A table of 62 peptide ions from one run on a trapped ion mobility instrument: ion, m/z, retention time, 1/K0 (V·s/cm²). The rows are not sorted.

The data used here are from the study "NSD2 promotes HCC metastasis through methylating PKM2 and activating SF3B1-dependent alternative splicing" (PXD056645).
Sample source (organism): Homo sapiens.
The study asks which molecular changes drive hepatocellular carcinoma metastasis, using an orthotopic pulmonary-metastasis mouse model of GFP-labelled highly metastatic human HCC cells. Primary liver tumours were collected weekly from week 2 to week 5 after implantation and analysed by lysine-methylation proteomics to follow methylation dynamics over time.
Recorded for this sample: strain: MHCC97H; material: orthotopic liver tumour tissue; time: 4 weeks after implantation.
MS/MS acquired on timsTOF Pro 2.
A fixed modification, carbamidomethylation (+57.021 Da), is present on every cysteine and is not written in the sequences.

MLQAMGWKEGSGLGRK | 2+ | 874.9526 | 27.4 min | 1.158
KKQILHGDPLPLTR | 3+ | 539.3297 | 21.0 min | 0.896
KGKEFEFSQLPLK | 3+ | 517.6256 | 33.5 min | 0.838
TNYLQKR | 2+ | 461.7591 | 8.8 min | 0.801
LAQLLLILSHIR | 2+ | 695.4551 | 58.0 min | 1.046
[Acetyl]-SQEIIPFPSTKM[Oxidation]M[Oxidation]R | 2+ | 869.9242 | 51.3 min | 1.085
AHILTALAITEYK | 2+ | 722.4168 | 40.1 min | 1.026
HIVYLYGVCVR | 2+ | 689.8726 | 36.3 min | 0.980
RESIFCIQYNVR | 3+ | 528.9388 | 37.1 min | 0.823
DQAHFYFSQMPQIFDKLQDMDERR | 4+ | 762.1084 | 53.4 min | 0.926
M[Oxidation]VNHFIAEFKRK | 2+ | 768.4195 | 20.8 min | 1.057
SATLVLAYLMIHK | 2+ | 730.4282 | 54.2 min | 1.077
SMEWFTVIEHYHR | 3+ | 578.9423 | 47.3 min | 0.830
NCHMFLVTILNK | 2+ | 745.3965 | 45.9 min | 1.026
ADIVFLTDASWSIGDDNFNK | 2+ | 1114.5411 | 58.7 min | 1.266
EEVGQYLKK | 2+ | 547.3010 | 16.0 min | 0.872
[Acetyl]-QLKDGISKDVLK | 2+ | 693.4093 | 37.2 min | 0.985
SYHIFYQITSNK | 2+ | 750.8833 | 32.3 min | 1.020
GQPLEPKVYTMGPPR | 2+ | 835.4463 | 28.7 min | 1.105
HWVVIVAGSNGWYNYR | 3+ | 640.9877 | 46.0 min | 0.962
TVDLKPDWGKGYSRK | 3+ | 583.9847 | 21.4 min | 0.895
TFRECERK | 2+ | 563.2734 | 8.4 min | 0.875
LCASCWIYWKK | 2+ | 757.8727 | 41.3 min | 1.042
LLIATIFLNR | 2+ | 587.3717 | 57.0 min | 0.922
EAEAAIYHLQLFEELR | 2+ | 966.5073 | 52.0 min | 1.212
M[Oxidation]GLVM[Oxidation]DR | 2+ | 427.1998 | 16.2 min | 0.783
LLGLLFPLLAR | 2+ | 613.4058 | 59.0 min | 0.946
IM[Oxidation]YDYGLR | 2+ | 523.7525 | 30.4 min | 0.887
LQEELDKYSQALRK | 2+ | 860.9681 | 25.7 min | 1.115
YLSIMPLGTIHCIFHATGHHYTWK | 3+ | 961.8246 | 48.3 min | 1.109
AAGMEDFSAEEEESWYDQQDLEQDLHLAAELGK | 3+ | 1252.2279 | 58.5 min | 1.172
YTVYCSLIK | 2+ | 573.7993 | 34.7 min | 0.894
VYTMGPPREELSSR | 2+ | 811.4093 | 23.2 min | 1.072
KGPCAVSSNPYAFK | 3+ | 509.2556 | 20.8 min | 0.809
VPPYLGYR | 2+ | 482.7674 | 28.3 min | 0.819
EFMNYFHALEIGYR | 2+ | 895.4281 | 51.7 min | 1.162
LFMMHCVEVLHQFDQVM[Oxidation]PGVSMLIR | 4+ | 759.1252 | 57.5 min | 0.980
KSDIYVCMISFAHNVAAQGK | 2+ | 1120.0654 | 48.0 min | 1.301
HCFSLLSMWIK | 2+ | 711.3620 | 54.7 min | 0.994
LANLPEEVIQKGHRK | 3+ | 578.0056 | 22.7 min | 0.849
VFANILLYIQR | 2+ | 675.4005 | 56.5 min | 0.983
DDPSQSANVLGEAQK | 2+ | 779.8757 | 21.5 min | 1.015
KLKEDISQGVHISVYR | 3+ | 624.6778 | 24.6 min | 0.928
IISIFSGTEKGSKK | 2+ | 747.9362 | 24.7 min | 1.079
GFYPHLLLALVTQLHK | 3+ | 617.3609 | 57.2 min | 0.913
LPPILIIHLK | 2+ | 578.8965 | 50.5 min | 0.949
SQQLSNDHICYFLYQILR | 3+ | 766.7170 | 57.0 min | 0.906
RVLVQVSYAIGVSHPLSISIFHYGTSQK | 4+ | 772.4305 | 49.4 min | 1.041
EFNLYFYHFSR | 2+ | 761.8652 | 47.7 min | 1.065
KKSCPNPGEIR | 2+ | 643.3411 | 8.2 min | 0.986
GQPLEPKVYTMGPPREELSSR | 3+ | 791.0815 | 29.7 min | 0.941
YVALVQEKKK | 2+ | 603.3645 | 12.1 min | 0.970
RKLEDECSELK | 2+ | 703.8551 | 9.9 min | 1.003
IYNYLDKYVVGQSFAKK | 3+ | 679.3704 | 38.2 min | 0.882
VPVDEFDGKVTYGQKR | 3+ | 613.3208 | 23.6 min | 0.887
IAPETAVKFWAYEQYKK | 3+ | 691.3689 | 39.3 min | 0.923
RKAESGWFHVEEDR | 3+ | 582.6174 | 19.5 min | 0.898
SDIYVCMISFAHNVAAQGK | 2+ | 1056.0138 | 52.5 min | 1.324
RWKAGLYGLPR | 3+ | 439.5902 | 26.7 min | 0.778
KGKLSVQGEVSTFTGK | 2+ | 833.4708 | 24.1 min | 1.082
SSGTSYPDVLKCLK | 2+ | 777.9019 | 44.0 min | 1.019
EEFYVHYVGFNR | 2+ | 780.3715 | 37.4 min | 1.034